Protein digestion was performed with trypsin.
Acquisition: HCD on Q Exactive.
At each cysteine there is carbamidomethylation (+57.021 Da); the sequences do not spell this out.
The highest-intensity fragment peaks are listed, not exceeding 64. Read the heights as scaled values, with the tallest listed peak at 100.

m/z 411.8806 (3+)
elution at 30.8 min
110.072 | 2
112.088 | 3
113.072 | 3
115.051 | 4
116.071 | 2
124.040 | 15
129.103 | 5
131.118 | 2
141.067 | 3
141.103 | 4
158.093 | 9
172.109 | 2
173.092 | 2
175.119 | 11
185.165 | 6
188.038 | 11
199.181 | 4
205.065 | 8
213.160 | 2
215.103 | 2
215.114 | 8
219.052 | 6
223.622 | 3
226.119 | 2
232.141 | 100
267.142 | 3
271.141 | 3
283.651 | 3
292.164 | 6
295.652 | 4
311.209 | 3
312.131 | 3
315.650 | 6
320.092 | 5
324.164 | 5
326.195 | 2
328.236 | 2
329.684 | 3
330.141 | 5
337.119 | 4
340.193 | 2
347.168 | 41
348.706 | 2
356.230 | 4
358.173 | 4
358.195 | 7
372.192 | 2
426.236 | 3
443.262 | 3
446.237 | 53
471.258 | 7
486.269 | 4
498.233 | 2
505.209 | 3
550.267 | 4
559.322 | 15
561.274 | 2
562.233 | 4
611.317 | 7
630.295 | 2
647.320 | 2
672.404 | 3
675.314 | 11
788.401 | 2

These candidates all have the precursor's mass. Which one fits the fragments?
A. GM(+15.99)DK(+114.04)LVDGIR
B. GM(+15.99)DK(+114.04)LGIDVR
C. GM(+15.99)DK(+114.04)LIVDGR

C fits best. For the b and y ions, the match counts are 7 for A, 7 for B and 12 for C.

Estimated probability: 99%
Fragment assignments:
y_2: 232.141
y_4: 446.237
y_3: 347.168
y_5: 559.322
b_5: 675.314
y_1: 175.119
y_1-NH3: 158.093
b_2: 205.065
y_2-NH3: 215.114
internal DK(+114.04)L: 471.258
b_5-CH4SO: 611.317
internal IV-CO: 185.165
y_3-NH3: 330.141
b_3: 320.092
internal DK(+114.04): 358.173
b_4: 562.233
internal K(+114.04)L: 356.230
b_2-CH4SO: 141.067
R-NH3 immonium: 112.088
y_6: 672.404
y_4^2: 223.622
internal M(+15.99)DK(+114.04): 505.209
internal K(+114.04)L-CO: 328.236
internal VD: 215.103
a_5: 647.320
internal IV: 213.160
b_4-CH4SO: 498.233
b_6: 788.401